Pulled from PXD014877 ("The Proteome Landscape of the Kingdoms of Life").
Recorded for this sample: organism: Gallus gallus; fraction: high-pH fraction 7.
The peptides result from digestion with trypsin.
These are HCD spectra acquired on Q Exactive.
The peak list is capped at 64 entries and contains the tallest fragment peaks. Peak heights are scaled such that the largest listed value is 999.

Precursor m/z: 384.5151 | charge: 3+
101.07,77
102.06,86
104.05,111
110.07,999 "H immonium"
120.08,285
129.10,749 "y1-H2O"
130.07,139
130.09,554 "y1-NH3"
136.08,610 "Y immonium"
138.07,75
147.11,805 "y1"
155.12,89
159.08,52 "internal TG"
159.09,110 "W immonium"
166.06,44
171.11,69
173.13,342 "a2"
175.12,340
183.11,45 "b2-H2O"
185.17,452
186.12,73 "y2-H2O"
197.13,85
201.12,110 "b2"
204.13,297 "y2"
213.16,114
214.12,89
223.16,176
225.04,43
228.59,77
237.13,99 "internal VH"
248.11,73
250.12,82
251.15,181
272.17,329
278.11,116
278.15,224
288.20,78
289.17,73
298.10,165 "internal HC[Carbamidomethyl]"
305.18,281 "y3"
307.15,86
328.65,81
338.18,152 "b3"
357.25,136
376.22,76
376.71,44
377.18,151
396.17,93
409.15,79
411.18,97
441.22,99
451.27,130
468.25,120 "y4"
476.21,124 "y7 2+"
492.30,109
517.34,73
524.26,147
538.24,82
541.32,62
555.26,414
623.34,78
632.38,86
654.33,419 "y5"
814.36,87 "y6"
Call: TVHC[Carbamidomethyl]WYTGK, near certain
Chemical formula: C52H74N14O14S
Theoretical neutral mass: 1150.5230 Da
Mass error: +0.4 ppm
Intensity explained: 52%
Neutral mass: 1150.523 Da
Stretches of unproven order: T1-V2